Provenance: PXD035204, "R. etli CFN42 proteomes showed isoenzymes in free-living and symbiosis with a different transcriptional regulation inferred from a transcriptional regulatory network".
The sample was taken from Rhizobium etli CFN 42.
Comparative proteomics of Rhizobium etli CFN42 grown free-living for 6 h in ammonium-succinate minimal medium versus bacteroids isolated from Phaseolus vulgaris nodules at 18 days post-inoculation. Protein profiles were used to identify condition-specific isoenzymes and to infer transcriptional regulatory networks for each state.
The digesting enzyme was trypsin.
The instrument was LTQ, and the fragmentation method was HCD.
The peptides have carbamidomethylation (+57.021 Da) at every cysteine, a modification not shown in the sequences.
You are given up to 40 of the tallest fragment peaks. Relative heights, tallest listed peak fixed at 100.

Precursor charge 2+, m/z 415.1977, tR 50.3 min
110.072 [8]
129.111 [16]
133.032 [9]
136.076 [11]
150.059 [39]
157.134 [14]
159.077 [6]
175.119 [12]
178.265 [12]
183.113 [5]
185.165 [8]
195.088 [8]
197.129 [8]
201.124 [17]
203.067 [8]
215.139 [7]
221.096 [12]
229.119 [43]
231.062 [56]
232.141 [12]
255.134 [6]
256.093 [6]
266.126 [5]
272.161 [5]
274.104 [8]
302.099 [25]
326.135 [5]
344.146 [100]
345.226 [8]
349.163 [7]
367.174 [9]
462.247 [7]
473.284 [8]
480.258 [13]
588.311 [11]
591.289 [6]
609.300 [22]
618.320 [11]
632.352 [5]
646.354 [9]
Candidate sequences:
1. HGATLEAM (0.99)
Molecular formula: C34H56N10O12S
Monoisotopic mass: 828.3800 Da
Precursor error: +1.0 ppm
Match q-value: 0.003
Measured neutral mass: 828.381 Da
Specificity: one end was not made by the enzyme
Interpreted peaks:
110.07	H immonium
150.06	y1+
195.09	b2+
221.10	y2+
266.13	b3+
349.16	b4-H2O+
367.17	b4+
462.25	b5-H2O+
480.26	b5+
591.29	b6-H2O+
609.30	b6+